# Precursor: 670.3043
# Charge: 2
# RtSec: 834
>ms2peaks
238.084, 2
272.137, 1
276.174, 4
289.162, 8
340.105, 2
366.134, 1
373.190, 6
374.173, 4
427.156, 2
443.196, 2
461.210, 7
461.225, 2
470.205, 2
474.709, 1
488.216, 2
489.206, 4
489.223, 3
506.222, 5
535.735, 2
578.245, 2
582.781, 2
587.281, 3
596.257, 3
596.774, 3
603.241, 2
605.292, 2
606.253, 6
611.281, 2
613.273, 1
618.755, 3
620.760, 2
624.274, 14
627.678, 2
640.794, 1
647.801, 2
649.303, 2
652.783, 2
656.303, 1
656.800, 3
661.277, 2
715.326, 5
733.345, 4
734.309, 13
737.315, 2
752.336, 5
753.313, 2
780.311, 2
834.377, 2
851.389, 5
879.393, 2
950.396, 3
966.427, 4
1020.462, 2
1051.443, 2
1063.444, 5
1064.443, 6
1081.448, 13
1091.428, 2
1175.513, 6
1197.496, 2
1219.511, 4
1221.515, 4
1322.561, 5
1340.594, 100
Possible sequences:
* FKDDVQ[Ammonia-loss]YGDNR (35%)
Interpreted peaks:
- y2-NH3, 272.137
- b2, 276.174
- y2, 289.162
- b3-H2O, 373.190
- b3-NH3, 374.173
- y4-H2O, 443.196
- y4, 461.210
- b4-H2O, 488.216
- b4-NH3, 489.206
- b4, 506.222
- b5-H2O, 587.281
- y10²⁺, 596.774
- b5, 605.292
- y5-H2O, 606.253
- y5, 624.274
- y7, 834.377
- b7, 879.393
- b9, 1051.443
- y9, 1064.443
- y10-NH3, 1175.513

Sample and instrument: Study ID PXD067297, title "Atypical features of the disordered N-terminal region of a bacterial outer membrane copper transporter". The sample derives from Caulobacter vibrioides NA1000. Recorded for this sample: strain: NA1000; medium: PYE. Peptides were generated by digestion with trypsin. Instrument = timsTOF Pro.